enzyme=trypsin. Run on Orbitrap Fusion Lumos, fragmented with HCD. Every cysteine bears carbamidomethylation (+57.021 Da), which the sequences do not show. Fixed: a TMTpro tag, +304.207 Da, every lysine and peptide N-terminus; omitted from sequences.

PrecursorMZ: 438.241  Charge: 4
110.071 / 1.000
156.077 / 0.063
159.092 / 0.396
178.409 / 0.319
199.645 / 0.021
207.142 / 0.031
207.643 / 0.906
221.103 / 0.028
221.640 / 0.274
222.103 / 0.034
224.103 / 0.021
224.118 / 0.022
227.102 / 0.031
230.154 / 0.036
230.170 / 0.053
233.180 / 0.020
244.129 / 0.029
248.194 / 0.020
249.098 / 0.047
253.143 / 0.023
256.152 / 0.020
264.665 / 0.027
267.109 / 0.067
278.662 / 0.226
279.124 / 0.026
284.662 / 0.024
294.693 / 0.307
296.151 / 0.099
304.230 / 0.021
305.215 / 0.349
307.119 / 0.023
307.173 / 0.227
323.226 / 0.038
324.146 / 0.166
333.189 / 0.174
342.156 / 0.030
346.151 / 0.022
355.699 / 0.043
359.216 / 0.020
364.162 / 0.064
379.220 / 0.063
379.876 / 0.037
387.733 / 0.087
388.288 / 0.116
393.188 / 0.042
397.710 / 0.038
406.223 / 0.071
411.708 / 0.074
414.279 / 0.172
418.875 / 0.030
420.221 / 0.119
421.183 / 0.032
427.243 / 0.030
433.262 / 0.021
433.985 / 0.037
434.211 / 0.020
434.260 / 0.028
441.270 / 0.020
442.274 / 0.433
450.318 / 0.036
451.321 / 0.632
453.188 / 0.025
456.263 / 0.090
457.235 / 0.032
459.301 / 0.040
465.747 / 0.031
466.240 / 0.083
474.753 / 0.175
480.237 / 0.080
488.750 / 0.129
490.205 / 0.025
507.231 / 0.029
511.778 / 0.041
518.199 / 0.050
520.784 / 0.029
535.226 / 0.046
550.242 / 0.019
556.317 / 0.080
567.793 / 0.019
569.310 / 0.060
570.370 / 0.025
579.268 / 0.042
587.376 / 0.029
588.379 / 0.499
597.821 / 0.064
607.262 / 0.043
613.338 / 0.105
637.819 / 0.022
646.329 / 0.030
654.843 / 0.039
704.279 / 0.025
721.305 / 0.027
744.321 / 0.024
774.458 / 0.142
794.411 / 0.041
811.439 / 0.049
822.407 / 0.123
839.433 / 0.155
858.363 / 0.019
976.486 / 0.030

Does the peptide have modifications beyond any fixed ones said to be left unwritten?
No modification to report.

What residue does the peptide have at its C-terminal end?
Lysine (K)

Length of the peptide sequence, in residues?
Its length is 9 residues.

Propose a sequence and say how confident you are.
HNGPEHWHK, probability 99%

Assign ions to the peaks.
| m/z | ion |
|---|---|
| 110.071 | H immonium |
| 159.092 | W immonium |
| 221.640 | b1++ |
| 227.102 | int PE |
| 249.098 | int EH-H2O |
| 267.109 | int EH |
| 278.662 | b2++ |
| 294.693 | y2++ |
| 296.151 | int HW-CO |
| 305.215 | whole tag |
| 307.173 | b3++ |
| 324.146 | int HW |
| 346.151 | int PEH-H2O |
| 355.699 | b4++ |
| 364.162 | int PEH |
| 379.220 | y3-NH3++ |
| 379.876 | y6+++ |
| 387.733 | y3++ |
| 411.708 | b5-NH3++ |
| 414.279 | a1+ |
| 420.221 | b5++ |
| 421.183 | int GPEH |
| 433.985 | prec-NH3++++ |
| 442.274 | b1+ |
| 451.321 | y1+ |
| 453.188 | int EHW |
| 456.263 | y4++ |
| 480.237 | b6-NH3++ |
| 488.750 | b6++ |
| 511.778 | y5-H2O++ |
| 520.784 | y5++ |
| 550.242 | int PEHW |
| 556.317 | b2+ |
| 569.310 | y6++ |
| 570.370 | y2-H2O+ |
| 588.379 | y2+ |
| 597.821 | y7++ |
| 613.338 | b3+ |
| 646.329 | y8-NH3++ |
| 654.843 | y8++ |
| 774.458 | y3+ |
| 811.439 | a5+ |
| 822.407 | b5-NH3+ |
| 839.433 | b5+ |
| 976.486 | b6+ |